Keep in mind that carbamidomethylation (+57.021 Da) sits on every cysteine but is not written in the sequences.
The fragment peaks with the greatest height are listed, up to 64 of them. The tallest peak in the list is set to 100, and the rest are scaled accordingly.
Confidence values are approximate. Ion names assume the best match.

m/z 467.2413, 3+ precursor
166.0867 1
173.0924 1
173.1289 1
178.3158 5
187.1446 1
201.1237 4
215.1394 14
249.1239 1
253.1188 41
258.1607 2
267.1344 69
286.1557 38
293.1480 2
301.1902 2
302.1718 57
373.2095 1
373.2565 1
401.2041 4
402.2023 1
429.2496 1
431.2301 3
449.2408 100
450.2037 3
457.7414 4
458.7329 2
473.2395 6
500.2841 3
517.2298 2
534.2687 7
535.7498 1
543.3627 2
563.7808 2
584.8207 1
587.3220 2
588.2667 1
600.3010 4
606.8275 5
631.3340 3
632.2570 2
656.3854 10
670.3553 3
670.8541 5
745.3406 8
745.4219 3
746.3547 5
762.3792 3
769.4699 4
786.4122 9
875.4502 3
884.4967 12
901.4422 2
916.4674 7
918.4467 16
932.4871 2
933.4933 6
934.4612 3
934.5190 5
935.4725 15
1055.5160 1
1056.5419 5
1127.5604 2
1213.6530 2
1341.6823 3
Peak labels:
- 600.3010: y11^2
- 173.0924: z2^2
- 402.2023: z3
- 517.2298: z4
- 632.2570: z5
- 745.3406: z6
- 901.4422: z7
- 1055.5160: z9
- 563.7808: z10^2
- 201.1237: b2
- 500.2841: c6
- 656.3854: c7
- 769.4699: c8
- 884.4967: c9
- 1056.5419: c11
- 606.8275: c12^2
- 1127.5604: z10+H
- 173.1289: a2
Proposed peptides:
* TVGAGPRLDDGRW (90%)
Modified residues: none
Molecular formula: C60H94N20O19
Error: +1.2 ppm
Backbone bonds with an ion: 10 of 12
Stretches of unproven order: T1-V2, G5-P6

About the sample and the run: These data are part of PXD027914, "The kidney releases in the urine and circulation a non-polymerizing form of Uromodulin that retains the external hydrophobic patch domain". Organism: Homo sapiens. Conditions of this sample: method: Orbitrap Fusion Lumos, chymotrypsin digest, EThcD. Protease for the digest: chymotrypsin. The fragmentation method was EThcD.